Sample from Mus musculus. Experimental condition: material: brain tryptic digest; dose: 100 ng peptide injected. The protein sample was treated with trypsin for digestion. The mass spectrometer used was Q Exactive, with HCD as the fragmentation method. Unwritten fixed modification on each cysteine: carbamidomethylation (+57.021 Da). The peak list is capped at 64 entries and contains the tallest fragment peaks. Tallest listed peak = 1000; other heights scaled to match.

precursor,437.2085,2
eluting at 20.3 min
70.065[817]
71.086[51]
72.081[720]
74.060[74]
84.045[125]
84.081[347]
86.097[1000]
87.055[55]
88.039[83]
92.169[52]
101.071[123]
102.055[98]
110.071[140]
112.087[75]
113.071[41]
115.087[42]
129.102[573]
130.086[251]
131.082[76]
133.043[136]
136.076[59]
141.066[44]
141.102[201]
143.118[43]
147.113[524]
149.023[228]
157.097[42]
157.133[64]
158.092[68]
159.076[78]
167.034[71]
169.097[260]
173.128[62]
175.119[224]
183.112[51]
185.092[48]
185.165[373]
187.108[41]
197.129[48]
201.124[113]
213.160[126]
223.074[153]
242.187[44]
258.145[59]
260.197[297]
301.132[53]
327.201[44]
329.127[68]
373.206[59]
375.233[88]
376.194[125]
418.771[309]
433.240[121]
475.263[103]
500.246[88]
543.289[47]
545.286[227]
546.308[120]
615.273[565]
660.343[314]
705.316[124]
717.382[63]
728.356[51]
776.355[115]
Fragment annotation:
m/z 70.065: imm P
m/z 86.097: imm L/I
m/z 112.087: imm R-NH3
m/z 133.043: imm C(cam)
m/z 141.102: a2
m/z 158.092: y1-NH3
m/z 169.097: b2
m/z 175.119: y1
m/z 301.132: a3
m/z 329.127: b3
m/z 545.286: y4
m/z 705.316: y5
m/z 776.355: y6
Potential peptides: {"PACPLCR": "very low, 30%"}
Neutral mass: 872.402 Da